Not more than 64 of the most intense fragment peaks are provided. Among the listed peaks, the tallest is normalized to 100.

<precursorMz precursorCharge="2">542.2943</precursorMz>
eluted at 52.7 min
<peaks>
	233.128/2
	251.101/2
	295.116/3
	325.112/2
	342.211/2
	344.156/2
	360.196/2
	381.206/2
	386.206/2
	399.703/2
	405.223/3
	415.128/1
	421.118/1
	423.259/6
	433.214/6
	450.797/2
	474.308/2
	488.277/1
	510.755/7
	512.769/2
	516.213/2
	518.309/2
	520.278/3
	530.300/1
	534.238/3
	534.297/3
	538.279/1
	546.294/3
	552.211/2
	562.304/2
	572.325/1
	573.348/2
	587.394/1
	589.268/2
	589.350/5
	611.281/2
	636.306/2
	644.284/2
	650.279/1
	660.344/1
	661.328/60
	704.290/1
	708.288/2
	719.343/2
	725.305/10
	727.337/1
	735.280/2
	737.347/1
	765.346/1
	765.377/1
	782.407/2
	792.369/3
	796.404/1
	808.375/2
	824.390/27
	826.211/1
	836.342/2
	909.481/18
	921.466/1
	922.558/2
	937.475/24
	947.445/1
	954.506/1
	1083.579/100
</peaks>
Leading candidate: REFLDYIK - good, 95%
Mods: none
Calculated mass: 1082.5760 Da
Mass error: -1.8 ppm
Bonds covered: 5 of 7
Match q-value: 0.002
Source protein: GTP cyclohydrolase 1 (folE, A5FHM7)
Residues: 211-218
Protein's organism: Flavobacterium johnsoniae
Identified fragments:
405.223,a3+
423.259,y3+
433.214,b3+
520.278,y4-H2O+
538.279,y4+
661.328,b5+
824.390,b6+
909.481,a7+
937.475,b7+
1083.579,precursor+

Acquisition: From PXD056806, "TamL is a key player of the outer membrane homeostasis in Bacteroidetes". Taxon: Flavobacterium johnsoniae. Conditions of this sample: medium: CYE medium. Cleaved with trypsin. The peptides were measured on timsTOF Pro.